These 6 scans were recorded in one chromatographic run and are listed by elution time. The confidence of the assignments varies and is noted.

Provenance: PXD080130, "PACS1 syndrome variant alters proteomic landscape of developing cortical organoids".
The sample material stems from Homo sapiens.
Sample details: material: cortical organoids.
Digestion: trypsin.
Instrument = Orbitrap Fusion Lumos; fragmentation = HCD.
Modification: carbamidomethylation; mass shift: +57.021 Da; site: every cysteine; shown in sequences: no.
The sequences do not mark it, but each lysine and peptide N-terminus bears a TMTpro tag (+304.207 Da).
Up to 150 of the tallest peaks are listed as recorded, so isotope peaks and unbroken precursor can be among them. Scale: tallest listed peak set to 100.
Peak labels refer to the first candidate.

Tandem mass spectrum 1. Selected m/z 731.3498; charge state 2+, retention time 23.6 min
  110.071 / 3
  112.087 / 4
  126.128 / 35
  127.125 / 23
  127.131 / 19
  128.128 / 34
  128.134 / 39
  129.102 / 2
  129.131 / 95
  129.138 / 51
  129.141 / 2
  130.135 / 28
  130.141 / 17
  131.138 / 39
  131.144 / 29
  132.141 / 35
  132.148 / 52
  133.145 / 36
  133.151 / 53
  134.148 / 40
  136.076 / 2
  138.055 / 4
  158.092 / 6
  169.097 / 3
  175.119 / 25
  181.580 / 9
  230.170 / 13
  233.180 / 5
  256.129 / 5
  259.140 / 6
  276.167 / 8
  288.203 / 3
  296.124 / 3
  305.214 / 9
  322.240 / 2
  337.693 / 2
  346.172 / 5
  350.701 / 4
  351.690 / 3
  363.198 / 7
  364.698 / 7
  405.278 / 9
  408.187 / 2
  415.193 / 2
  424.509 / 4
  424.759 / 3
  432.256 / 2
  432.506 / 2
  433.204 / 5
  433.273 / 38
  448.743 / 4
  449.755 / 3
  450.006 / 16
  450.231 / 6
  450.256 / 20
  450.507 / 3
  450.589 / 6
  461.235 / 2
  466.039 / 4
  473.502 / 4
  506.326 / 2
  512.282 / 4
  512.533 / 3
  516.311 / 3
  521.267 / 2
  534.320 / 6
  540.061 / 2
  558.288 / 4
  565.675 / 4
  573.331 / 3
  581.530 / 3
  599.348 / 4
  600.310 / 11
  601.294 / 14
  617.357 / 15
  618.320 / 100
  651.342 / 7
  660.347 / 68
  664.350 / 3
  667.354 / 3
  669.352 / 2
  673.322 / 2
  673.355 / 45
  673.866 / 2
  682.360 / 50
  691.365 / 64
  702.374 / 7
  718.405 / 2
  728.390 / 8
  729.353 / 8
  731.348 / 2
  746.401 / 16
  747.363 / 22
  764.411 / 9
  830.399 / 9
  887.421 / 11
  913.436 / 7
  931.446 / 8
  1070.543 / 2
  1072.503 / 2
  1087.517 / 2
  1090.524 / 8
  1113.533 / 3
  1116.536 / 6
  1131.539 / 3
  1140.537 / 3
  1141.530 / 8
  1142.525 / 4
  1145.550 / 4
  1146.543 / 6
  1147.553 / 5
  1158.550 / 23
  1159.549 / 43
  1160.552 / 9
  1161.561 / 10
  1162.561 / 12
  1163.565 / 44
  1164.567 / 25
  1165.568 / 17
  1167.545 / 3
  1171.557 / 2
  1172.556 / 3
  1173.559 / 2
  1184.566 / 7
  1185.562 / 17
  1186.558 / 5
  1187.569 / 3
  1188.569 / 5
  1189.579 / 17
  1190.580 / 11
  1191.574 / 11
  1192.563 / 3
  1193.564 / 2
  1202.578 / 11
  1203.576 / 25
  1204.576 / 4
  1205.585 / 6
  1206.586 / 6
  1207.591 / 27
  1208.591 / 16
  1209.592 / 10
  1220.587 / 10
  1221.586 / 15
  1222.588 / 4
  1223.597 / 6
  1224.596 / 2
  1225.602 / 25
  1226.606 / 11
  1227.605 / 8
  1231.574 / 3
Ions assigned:
mz,ion
112.09,immonium R-NH3
126.13,tag reporter
127.13,tag reporter
127.13,tag reporter
128.13,tag reporter
128.13,tag reporter
129.13,tag reporter
129.14,tag reporter
129.14,tag reporter
130.14,tag reporter
130.14,tag reporter
131.14,tag reporter
131.14,tag reporter
132.14,tag reporter
132.15,tag reporter
133.15,tag reporter
133.15,tag reporter
134.15,tag reporter
158.09,y1-NH3
175.12,y1
256.13,int PAS
259.14,y2-NH3
276.17,y2
305.21,intact tag
346.17,y3-NH3
363.20,y3
405.28,a1
433.20,y4-NH3
433.27,b1
450.23,y4
506.33,a2
516.31,b2-H2O
521.27,y5
534.32,b2
600.31,y6-H2O
601.29,y6-NH3
617.36,b3-H3PO4
618.32,y6
682.36,precursor-H3PO4(2+)
729.35,y7-H2O
731.35,precursor(2+)
746.40,b4-H3PO4
747.36,y7
830.40,y8-H3PO4
931.45,y9-H3PO4
Proposed sequence: QTT[Phospho]EPASSTR (0.99)
Intensity explained: 52%; Cleavages seen: 9 of 9; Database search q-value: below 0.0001; Measured neutral mass: 1460.685 Da

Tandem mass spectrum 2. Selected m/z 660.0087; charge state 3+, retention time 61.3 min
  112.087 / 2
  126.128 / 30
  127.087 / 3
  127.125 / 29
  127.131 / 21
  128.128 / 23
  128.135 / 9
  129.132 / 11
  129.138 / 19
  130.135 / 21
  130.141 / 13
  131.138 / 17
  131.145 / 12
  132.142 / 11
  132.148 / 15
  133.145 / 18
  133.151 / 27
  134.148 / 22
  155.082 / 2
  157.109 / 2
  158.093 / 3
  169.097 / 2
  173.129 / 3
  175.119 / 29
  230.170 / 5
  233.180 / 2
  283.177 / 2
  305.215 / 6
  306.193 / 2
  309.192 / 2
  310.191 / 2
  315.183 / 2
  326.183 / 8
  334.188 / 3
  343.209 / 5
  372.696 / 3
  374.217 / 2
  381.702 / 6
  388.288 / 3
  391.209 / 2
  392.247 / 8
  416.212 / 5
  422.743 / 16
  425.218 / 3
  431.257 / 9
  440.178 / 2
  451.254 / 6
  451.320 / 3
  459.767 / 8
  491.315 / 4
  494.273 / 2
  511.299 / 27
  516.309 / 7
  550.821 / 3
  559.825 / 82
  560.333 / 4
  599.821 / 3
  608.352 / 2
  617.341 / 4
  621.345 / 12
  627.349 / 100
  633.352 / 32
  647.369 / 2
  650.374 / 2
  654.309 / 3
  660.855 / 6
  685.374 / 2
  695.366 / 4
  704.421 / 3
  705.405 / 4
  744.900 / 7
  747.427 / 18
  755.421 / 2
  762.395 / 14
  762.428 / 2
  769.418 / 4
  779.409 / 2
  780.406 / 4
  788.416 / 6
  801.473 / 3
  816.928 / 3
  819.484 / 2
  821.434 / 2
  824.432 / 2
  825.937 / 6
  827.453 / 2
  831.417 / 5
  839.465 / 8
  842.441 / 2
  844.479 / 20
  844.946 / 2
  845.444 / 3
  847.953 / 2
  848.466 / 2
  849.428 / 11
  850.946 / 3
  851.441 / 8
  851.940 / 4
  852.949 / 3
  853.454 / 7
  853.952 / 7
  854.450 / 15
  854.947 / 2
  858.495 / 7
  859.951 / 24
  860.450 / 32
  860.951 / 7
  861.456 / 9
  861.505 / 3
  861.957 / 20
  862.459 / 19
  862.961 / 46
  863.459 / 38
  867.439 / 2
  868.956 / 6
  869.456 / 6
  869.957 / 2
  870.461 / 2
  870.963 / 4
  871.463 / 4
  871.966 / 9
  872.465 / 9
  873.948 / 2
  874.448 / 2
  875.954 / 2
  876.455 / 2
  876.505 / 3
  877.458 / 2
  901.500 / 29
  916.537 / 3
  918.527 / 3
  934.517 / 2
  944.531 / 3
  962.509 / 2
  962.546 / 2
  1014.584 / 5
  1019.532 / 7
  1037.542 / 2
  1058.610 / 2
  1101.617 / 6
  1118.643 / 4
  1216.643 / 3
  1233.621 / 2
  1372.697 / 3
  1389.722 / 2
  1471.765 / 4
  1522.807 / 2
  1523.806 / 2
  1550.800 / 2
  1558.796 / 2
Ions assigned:
mz,ion
112.09,immonium R-NH3
126.13,tag reporter
127.09,int GP-CO
127.13,tag reporter
127.13,tag reporter
128.13,tag reporter
128.14,tag reporter
129.13,tag reporter
129.14,tag reporter
130.14,tag reporter
130.14,tag reporter
131.14,tag reporter
131.15,tag reporter
132.14,tag reporter
132.15,tag reporter
133.15,tag reporter
133.15,tag reporter
134.15,tag reporter
155.08,int GP
157.11,y1-H2O
158.09,y1-NH3
169.10,int PA
175.12,y1
305.22,intact tag
326.18,y3-NH3
343.21,y3
374.22,y7-NH3(2+)
392.25,b1
422.74,y8-NH3(2+)
431.26,y8(2+)
451.25,y9-NH3(2+)
459.77,y9(2+)
491.32,b2
494.27,y5-NH3
511.30,y5
516.31,y10(2+)
550.82,y11-H2O(2+)
559.83,y11(2+)
617.34,y12(2+)
627.35,precursor-H3PO4(3+)
647.37,b4-H3PO4
650.37,y6-NH3
685.37,b11-H3PO4(2+)
695.37,y14-H3PO4(2+)
744.90,y15-H3PO4(2+)
747.43,y7-NH3
762.40,b5-H3PO4
769.42,b13-H3PO4(2+)
844.48,y8-NH3
849.43,b6-H3PO4
861.51,y8
901.50,y9-NH3
918.53,y9
962.51,b7-H3PO4
1014.58,y10-NH3
1019.53,b8-H3PO4
1101.62,y11-NH3
1118.64,y11
1216.64,y12-NH3
1389.72,y14-H3PO4
Proposed sequence: SVSS[Phospho]DSLGPPRPAPAR (0.60) / SVS[Phospho]SDSLGPPRPAPAR (0.40)
These differ only in where the modification sits.
Measured neutral mass: 1977.004 Da

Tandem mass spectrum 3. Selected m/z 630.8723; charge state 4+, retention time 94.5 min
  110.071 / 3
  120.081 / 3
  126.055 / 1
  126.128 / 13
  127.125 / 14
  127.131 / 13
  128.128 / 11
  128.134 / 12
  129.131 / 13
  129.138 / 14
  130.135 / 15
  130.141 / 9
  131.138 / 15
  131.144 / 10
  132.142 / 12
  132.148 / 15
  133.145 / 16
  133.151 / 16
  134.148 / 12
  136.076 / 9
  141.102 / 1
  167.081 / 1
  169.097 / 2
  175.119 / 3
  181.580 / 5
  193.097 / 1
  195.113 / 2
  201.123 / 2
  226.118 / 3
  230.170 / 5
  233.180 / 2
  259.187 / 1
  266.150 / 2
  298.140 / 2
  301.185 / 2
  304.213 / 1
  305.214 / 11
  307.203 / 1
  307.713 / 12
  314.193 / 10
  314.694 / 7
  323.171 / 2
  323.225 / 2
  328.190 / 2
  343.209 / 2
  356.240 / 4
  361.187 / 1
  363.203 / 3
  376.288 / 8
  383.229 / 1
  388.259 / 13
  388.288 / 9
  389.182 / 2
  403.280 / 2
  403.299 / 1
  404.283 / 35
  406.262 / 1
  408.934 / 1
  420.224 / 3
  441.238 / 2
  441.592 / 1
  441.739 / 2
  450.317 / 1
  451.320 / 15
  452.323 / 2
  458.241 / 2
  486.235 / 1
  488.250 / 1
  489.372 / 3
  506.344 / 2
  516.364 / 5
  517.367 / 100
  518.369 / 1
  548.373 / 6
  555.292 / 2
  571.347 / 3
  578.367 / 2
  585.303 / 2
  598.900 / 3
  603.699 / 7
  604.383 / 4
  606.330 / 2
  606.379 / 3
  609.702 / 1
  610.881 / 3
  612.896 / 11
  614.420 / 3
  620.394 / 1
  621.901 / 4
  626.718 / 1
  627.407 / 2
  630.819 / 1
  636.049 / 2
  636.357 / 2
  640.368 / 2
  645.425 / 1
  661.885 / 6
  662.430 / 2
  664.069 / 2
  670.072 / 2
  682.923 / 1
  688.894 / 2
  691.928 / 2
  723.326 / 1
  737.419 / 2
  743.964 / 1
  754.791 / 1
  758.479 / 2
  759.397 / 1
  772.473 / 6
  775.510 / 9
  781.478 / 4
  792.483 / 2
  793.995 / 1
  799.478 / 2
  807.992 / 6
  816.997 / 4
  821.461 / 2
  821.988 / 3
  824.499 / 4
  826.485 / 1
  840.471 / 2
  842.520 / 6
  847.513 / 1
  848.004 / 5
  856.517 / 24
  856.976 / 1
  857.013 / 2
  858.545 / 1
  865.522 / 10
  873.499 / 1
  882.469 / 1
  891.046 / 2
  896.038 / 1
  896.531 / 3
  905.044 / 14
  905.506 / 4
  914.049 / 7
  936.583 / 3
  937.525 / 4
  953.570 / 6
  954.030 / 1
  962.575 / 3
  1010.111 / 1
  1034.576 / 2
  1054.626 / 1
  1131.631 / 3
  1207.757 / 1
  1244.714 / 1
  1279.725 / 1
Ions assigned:
mz,ion
126.13,tag reporter
127.13,tag reporter
127.13,tag reporter
128.13,tag reporter
128.13,tag reporter
129.13,tag reporter
129.14,tag reporter
130.14,tag reporter
130.14,tag reporter
131.14,tag reporter
131.14,tag reporter
132.14,tag reporter
132.15,tag reporter
133.15,tag reporter
133.15,tag reporter
134.15,tag reporter
136.08,immonium Y
141.10,int PA-CO
169.10,int PA
195.11,int PP
226.12,int PAG
266.15,int PPA
304.21,y2(2+)
305.21,intact tag
323.17,int PPAG
363.20,int PPPA
376.29,a1
388.26,y4(2+)
389.18,int PAGY
404.28,b1
420.22,int PPPAG
441.59,y8(3+)
451.32,y1
452.32,y1 isotope
486.24,int PPAGY
488.25,int PAGYV
489.37,a2
517.37,b2
518.37,b2 isotope
585.30,int PPAGYV
606.38,precursor-H3PO4(4+)
612.90,y8-H3PO4(2+)
614.42,b3
636.36,y14(3+)
661.89,y8(2+)
662.43,y9-H3PO4(2+)
743.96,y10-H3PO4(2+)
758.48,y4-NH3
772.47,y11-H3PO4(2+)
775.51,y4
807.99,y12-H3PO4(2+)
821.46,y11(2+)
824.50,b13-H3PO4(2+)
856.52,y13-H3PO4(2+)
856.98,y12(2+)
857.01,y13-H3PO4(2+) isotope
858.55,y5-H3PO4
905.04,y14-H3PO4(2+)
905.51,y13(2+)
936.58,b7
953.57,y15-H3PO4(2+)
954.03,y14(2+)
1010.11,y16-H3PO4(2+)
Proposed sequence: VLPPPAGYVPIRT[Phospho]PARK (0.99)
Intensity explained: 70%; Cleavages seen: 11 of 16; Measured neutral mass: 2519.460 Da

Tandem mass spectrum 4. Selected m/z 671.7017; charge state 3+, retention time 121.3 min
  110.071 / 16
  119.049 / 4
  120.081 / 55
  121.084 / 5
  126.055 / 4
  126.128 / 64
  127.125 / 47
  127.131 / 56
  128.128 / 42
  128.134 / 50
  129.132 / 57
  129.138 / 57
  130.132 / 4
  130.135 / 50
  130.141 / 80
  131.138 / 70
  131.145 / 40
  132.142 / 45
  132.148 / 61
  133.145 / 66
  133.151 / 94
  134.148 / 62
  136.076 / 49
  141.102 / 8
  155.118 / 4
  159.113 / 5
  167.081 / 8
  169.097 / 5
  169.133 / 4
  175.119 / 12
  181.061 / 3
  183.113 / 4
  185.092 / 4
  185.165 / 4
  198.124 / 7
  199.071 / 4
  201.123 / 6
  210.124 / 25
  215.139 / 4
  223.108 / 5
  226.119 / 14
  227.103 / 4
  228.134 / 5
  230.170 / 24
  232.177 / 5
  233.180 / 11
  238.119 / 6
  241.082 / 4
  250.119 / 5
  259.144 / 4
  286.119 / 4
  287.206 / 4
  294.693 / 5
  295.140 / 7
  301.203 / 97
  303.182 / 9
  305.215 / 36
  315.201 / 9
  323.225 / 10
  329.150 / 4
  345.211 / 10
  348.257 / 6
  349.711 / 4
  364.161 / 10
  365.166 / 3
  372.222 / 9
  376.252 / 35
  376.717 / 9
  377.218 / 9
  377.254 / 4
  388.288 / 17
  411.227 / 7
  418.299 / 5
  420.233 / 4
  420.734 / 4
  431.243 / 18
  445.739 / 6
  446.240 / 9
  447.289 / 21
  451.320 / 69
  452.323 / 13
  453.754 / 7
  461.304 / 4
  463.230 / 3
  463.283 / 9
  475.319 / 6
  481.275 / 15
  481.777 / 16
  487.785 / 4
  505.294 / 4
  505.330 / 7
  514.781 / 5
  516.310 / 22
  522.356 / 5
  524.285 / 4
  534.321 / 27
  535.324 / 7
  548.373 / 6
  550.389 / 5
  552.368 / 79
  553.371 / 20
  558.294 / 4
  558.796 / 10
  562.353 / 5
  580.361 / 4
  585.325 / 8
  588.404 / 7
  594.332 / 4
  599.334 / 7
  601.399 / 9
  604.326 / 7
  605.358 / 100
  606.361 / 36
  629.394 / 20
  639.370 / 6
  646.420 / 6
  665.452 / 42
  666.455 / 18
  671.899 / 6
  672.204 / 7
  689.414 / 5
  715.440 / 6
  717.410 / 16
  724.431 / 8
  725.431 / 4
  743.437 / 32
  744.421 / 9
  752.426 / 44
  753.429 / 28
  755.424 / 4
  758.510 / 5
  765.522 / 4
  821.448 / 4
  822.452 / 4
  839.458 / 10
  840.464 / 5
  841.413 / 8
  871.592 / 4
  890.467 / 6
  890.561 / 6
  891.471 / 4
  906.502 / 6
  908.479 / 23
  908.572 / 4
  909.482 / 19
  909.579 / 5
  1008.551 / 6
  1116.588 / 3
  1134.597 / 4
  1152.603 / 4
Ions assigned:
mz,ion
120.08,immonium F
121.08,immonium F isotope
126.13,tag reporter
127.13,tag reporter
127.13,tag reporter
128.13,tag reporter
128.13,tag reporter
129.13,tag reporter
129.14,tag reporter
130.13,tag reporter
130.14,tag reporter
130.14,tag reporter
131.14,tag reporter
131.15,tag reporter
132.14,tag reporter
132.15,tag reporter
133.15,tag reporter
133.15,tag reporter
134.15,tag reporter
305.22,intact tag
348.26,a1
376.25,b1
377.25,b1 isotope
451.32,y1
452.32,y1 isotope
463.28,b2
516.31,b3-H2O
534.32,b3
535.32,b3 isotope
552.37,y2
553.37,y2 isotope
605.36,b4
606.36,b4 isotope
665.45,y3
666.46,y3 isotope
724.43,a5
725.43,a5 isotope
752.43,b5
753.43,b5 isotope
821.45,b6-H2O
839.46,b6
840.46,b6 isotope
890.56,y6-H2O
908.48,b7-H3PO4
908.57,y6
909.48,b7-H3PO4 isotope
909.58,y6 isotope
Proposed sequence: ASAAFSS[Phospho]VGSVITK (0.85) / ASAAFSSVGS[Phospho]VITK (0.05)
These differ only in where the modification sits.
Intensity explained: 65%; Cleavages seen: 10 of 13; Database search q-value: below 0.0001; Measured neutral mass: 2012.083 Da

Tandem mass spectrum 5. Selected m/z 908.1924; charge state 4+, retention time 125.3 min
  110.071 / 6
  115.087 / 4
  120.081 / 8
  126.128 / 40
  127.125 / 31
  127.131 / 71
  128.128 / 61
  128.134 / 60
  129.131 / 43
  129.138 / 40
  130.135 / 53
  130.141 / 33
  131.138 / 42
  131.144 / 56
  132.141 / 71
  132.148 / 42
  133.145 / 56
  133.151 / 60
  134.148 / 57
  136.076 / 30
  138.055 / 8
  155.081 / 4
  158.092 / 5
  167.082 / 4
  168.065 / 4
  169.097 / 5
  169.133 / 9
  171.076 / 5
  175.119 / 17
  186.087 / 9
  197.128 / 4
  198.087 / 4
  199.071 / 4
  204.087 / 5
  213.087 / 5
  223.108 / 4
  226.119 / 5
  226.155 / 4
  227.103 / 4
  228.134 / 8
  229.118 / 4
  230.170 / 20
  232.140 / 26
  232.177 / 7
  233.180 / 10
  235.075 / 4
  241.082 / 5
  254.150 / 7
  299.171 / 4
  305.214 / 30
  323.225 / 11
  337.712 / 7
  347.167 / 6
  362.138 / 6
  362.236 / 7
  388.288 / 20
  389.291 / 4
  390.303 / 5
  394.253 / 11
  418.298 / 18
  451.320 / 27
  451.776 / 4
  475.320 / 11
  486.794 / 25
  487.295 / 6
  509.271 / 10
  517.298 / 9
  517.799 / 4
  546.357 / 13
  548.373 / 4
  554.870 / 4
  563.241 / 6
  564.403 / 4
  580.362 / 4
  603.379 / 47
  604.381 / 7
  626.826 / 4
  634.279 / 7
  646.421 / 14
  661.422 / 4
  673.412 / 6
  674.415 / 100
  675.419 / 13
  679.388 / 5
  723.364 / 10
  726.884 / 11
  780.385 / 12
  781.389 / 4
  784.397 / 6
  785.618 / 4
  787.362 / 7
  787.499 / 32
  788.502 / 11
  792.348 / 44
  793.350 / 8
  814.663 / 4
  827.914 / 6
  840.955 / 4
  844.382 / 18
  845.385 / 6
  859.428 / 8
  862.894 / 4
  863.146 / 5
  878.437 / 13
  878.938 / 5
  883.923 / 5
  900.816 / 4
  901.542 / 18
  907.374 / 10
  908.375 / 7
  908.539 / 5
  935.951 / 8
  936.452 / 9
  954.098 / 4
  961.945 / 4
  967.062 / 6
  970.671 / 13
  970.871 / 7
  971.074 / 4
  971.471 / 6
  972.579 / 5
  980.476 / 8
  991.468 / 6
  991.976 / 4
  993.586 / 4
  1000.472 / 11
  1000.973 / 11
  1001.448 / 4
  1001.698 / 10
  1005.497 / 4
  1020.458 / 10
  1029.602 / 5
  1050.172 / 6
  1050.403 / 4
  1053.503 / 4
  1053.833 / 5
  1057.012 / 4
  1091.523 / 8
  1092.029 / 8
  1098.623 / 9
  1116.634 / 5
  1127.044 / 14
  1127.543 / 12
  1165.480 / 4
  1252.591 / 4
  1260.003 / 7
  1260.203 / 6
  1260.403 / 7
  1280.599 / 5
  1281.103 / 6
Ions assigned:
mz,ion
126.13,tag reporter
127.13,tag reporter
127.13,tag reporter
128.13,tag reporter
128.13,tag reporter
129.13,tag reporter
129.14,tag reporter
130.14,tag reporter
130.14,tag reporter
131.14,tag reporter
131.14,tag reporter
132.14,tag reporter
132.15,tag reporter
133.15,tag reporter
133.15,tag reporter
134.15,tag reporter
136.08,immonium Y
158.09,y1-NH3
175.12,y1
186.09,int NA
228.13,int LN
229.12,int LD
232.14,y2
299.17,int ALN
305.21,intact tag
347.17,y3
390.30,a1
418.30,b1
475.32,b2
546.36,b3
563.24,y5
603.38,b4
604.38,b4 isotope
634.28,y6
646.42,a5
661.42,int DKL
674.42,b5
675.42,b5 isotope
726.88,y11(2+)
784.40,y12(2+)
787.50,b6
788.50,b6 isotope
792.35,y8
793.35,y8 isotope
827.91,y13(2+)
878.44,y14(2+)
878.94,y14(2+) isotope
901.54,b7
935.95,y15(2+)
936.45,y15(2+) isotope
972.58,b8
991.47,y16-H2O(2+)
991.98,y16-H2O(2+) isotope
1000.47,y16(2+)
1000.97,y16(2+) isotope
1020.46,y10
1029.60,b9
1057.01,y17(2+)
1091.52,y18-H3PO4(2+)
1092.03,y18-H3PO4(2+) isotope
1098.62,b10-H2O
1116.63,b10
1127.04,y19-H3PO4(2+)
1127.54,y19-H3PO4(2+) isotope
1280.60,y22-H3PO4(2+)
1281.10,y22-H3PO4(2+) isotope
Proposed sequence: LGAGALNAGSYAS[Phospho]LEDTSDKLDGTASEDGR (0.95)
Intensity explained: 72%; Cleavages seen: 24 of 29; Measured neutral mass: 3628.740 Da

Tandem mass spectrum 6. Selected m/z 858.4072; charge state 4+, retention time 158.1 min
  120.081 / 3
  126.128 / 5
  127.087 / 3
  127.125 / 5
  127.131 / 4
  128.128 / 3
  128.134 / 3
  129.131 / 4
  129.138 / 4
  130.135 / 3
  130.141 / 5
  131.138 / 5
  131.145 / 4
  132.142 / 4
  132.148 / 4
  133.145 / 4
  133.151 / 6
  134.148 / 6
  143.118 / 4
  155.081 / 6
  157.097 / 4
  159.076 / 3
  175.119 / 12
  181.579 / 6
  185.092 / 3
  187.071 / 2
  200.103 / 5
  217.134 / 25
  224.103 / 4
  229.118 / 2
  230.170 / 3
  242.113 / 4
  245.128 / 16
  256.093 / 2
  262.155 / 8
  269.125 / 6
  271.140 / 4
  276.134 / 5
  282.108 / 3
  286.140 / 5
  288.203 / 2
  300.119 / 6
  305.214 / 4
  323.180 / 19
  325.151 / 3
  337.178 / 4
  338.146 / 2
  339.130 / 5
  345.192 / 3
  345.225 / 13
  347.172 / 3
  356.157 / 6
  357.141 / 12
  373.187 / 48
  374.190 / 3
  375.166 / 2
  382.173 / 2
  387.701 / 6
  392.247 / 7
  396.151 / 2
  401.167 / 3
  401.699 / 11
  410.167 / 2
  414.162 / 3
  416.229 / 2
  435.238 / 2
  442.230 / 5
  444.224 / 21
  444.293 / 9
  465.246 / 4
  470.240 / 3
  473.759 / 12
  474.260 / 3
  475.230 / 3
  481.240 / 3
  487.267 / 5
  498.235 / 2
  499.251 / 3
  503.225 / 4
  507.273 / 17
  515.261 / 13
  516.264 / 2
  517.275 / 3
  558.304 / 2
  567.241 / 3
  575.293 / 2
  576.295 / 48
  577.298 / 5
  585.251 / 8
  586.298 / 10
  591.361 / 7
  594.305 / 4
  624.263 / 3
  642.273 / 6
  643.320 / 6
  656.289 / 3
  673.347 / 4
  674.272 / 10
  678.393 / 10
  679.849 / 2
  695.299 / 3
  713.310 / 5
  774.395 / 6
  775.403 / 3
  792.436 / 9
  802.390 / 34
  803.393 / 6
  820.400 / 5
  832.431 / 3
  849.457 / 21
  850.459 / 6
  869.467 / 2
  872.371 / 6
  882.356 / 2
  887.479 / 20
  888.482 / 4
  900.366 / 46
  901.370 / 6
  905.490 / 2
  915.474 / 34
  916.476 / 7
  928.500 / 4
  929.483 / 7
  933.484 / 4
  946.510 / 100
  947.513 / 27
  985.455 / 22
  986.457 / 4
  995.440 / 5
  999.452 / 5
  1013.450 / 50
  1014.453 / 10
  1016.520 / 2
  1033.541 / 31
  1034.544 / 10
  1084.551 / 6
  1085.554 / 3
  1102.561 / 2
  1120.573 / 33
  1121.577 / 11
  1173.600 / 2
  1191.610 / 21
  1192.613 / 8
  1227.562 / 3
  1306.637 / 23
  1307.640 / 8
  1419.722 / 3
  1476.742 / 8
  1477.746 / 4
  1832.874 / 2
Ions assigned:
mz,ion
120.08,immonium F
126.13,tag reporter
127.09,int GP-CO
127.13,tag reporter
127.13,tag reporter
128.13,tag reporter
128.13,tag reporter
129.13,tag reporter
129.14,tag reporter
130.14,tag reporter
130.14,tag reporter
131.14,tag reporter
131.15,tag reporter
132.14,tag reporter
132.15,tag reporter
133.15,tag reporter
133.15,tag reporter
134.15,tag reporter
155.08,int GP
157.10,int VG
159.08,int AS
175.12,y1
185.09,int PS
187.07,int DA
200.10,int QA
217.13,int PF-CO
224.10,int GPS-H2O
229.12,int LD
242.11,int GPS
245.13,int PF
269.13,int PGN
271.14,int QAA
276.13,int FQ
282.11,int PSD-H2O
286.14,int DGL
288.20,y2
300.12,int PSD
305.21,intact tag
345.23,y3
347.17,int FQA
356.16,int SPGN
357.14,int GPSD
373.19,int PFQ
374.19,int PFQ isotope
392.25,b1
401.17,int DGLD
416.23,y8-H2O(2+)
444.22,int PFQA
444.29,y4
465.25,y9-NH3(2+)
473.76,y9(2+)
474.26,y9(2+) isotope
503.23,int PGNSF
507.27,b2
515.26,int PFQAA
516.26,int PFQAA isotope
517.28,y10(2+)
576.30,b3-H3PO4
577.30,b3-H3PO4 isotope
585.25,int PSDGLD
586.30,int PFQAAA
591.36,y5
673.35,b4-H3PO4
674.27,b3
678.39,y6
792.44,y7
802.39,b5-H3PO4
803.39,b5-H3PO4 isotope
832.43,y8-NH3
849.46,y8
850.46,y8 isotope
872.37,a5
882.36,b5-H2O
900.37,b5
901.37,b5 isotope
915.47,b6-H3PO4
916.48,b6-H3PO4 isotope
928.50,y9-H2O
929.48,y9-NH3
946.51,y9
947.51,y9 isotope
985.46,a6
986.46,a6 isotope
995.44,b6-H2O
1013.45,b6
1014.45,b6 isotope
1016.52,y10-NH3
1033.54,y10
1034.54,y10 isotope
1102.56,y11-H2O
1120.57,y11
1121.58,y11 isotope
1173.60,y12-H2O
1191.61,y12
1192.61,y12 isotope
1306.64,y13
1307.64,y13 isotope
1419.72,y14
1476.74,y15
1477.75,y15 isotope
1832.87,y19
Proposed sequence: SDS[Phospho]PEIPFQAAAGPSDGLDASSPGNSFVGLR (0.99)
Intensity explained: 83%; Cleavages seen: 21 of 30; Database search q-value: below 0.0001; Measured neutral mass: 3429.600 Da